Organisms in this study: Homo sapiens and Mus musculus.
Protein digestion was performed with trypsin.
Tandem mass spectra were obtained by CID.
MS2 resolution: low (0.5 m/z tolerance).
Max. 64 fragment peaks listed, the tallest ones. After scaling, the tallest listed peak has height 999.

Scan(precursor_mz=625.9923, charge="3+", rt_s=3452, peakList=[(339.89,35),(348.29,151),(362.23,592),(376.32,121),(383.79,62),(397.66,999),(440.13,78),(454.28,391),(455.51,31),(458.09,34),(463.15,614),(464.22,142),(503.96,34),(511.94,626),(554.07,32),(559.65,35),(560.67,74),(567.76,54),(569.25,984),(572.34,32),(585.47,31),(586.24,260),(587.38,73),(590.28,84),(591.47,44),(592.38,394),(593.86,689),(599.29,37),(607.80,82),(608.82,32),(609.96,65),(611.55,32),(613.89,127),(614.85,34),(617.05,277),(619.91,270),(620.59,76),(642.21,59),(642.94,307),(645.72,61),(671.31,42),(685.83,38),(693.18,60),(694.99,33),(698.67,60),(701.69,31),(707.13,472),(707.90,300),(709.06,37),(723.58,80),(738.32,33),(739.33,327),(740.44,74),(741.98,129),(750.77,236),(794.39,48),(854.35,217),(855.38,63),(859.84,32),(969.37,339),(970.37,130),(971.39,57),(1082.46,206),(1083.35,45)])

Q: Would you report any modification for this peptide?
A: Yes, modified as follows: a TMT 6/10/11-plex tag on the N-terminus and a TMT 6/10/11-plex tag on K13.

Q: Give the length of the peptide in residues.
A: Length: 13 residues.

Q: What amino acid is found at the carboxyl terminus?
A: Lysine, written K.

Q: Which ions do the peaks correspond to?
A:
- 397.66: b6 2+
- 569.25: b9 2+
- 511.94: b8 2+
- 463.15: y2
- 362.23: b5 2+
- 707.13: b11 2+
- 592.38: y3
- 454.28: b7 2+
- 969.37: y6
- 739.33: y4
- 642.94: b10 2+
- 619.91: prec-H2O 3+
- 586.24: b4
- 750.77: b12 2+
- 854.35: y5
- 1082.46: y7
- 464.22: y2 iso1
- 970.37: y6 iso1
- 741.98: b12-H2O 2+
- 376.32: y1
- 440.13: b3-H2O
- 740.44: y4 iso1
- 587.38: b4 iso1
- 855.38: y5 iso1
- 645.72: y9 2+
- 794.39: b6
- 1083.35: y7 iso1
- 458.09: b3
- 738.32: y11 2+

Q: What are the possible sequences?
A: {"(+229.16)-NGGQHAIDDFESK(+229.16)": "99%"}

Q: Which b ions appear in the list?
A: b3, b4, b5, b6, b7, b8, b9, b10, b11 and b12.